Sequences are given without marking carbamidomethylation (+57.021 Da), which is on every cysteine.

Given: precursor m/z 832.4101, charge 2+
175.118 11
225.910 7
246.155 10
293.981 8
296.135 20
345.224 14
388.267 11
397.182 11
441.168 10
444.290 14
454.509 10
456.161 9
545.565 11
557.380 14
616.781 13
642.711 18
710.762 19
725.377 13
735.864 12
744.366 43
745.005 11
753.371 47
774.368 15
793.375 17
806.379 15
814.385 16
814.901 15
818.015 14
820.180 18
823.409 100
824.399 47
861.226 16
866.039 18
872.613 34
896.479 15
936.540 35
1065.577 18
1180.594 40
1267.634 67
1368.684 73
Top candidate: GTHTSDEQNHLVVAR, 0.99
Calculated monoisotopic mass: 1662.8074 Da; Error: -1.1 ppm; Share of listed intensity explained: 58%; Bond coverage: 11 of 14; Neutral mass: 1662.806 Da; Order not shown by the fragments: G1-T2, Q8-H10
Explained peaks:
  175.12 y1
  246.16 y2
  296.14 b3
  345.22 y3
  397.18 b4
  441.17 HTSD internal
  444.29 y4
  557.38 y5
  744.37 y13-H2O++
  753.37 y13++
  823.41 precursor-H2O++
  936.54 y8
  1065.58 y9
  1180.59 y10
  1267.63 y11
  1368.68 y12

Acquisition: The biological material was derived from Homo sapiens. Recorded for this sample: run type: fraction series; strain: HEK293; material: cells; fraction: 17. Fragmentation by HCD.